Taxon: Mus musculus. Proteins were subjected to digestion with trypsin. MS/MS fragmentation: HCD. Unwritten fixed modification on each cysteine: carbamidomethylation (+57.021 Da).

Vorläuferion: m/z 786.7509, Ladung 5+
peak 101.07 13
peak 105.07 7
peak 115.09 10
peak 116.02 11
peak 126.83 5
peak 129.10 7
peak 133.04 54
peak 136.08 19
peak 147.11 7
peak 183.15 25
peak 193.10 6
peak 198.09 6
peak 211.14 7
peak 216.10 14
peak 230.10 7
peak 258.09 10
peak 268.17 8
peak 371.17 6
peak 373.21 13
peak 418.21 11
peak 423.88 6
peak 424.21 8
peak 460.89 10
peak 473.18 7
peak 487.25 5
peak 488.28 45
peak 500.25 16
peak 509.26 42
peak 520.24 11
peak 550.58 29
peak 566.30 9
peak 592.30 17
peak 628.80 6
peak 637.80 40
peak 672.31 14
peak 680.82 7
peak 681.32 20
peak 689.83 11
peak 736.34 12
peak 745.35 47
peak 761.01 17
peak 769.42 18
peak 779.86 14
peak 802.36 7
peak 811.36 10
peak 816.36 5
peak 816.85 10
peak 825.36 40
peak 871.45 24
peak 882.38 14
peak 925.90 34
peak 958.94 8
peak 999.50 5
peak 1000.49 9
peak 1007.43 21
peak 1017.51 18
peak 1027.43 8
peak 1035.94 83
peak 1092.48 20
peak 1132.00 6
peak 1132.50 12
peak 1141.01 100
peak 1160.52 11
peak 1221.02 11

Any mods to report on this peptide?
Modifications to report: none.

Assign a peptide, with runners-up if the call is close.
1. GRKPYQEGTPCSQCPLGYSCENSLCEPMRNPEK (prob. 99%)

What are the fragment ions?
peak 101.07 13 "imm Q"
peak 105.07 7 "unknown"
peak 115.09 10 "unknown"
peak 116.02 11 "unknown"
peak 126.83 5 "unknown"
peak 129.10 7 "y1-H2O"
peak 133.04 54 "imm C(cam)"
peak 136.08 19 "imm Y"
peak 147.11 7 "y1"
peak 183.15 25 "PL-CO internal"
peak 193.10 6 "unknown"
peak 198.09 6 "SQ-H2O internal"
peak 211.14 7 "PL internal"
peak 216.10 14 "SQ internal"
peak 230.10 7 "PC-CO internal"
peak 258.09 10 "PC internal"
peak 268.17 8 "PLG internal"
peak 371.17 6 "CPL internal"
peak 373.21 13 "y3"
peak 418.21 11 "unknown"
peak 423.88 6 "unknown"
peak 424.21 8 "unknown"
peak 460.89 10 "unknown"
peak 473.18 7 "PCSQ internal"
peak 487.25 5 "y4"
peak 488.28 45 "unknown"
peak 500.25 16 "b9-H2O^2+"
peak 509.26 42 "b9^2+"
peak 520.24 11 "unknown"
peak 550.58 29 "b14^3+"
peak 566.30 9 "unknown"
peak 592.30 17 "unknown"
peak 628.80 6 "b11-H2O^2+"
peak 637.80 40 "b11^2+"
peak 672.31 14 "b12-H2O^2+"
peak 680.82 7 "y11^2+"
peak 681.32 20 "b12^2+"
peak 689.83 11 "unknown"
peak 736.34 12 "b13-H2O^2+"
peak 745.35 47 "b13^2+"
peak 761.01 17 "y19^3+"
peak 769.42 18 "unknown"
peak 779.86 14 "unknown"
peak 802.36 7 "y13^2+"
peak 811.36 10 "unknown"
peak 816.36 5 "b14-H2O^2+"
peak 816.85 10 "b14-NH3^2+"
peak 825.36 40 "b14^2+"
peak 871.45 24 "y7"
peak 882.38 14 "y14^2+"
peak 925.90 34 "y15^2+"
peak 958.94 8 "b17^2+"
peak 999.50 5 "b9-H2O"
peak 1000.49 9 "y8"
peak 1007.43 21 "y16^2+"
peak 1017.51 18 "b9"
peak 1027.43 8 "y17-NH3^2+"
peak 1035.94 83 "y17^2+"
peak 1092.48 20 "y18^2+"
peak 1132.00 6 "y19-H2O^2+"
peak 1132.50 12 "y19-NH3^2+"
peak 1141.01 100 "y19^2+"
peak 1160.52 11 "y9"
peak 1221.02 11 "y20^2+"

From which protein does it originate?
Peptidase inhibitor 16 (Pi16, Q9ET66), residues 175 to 207.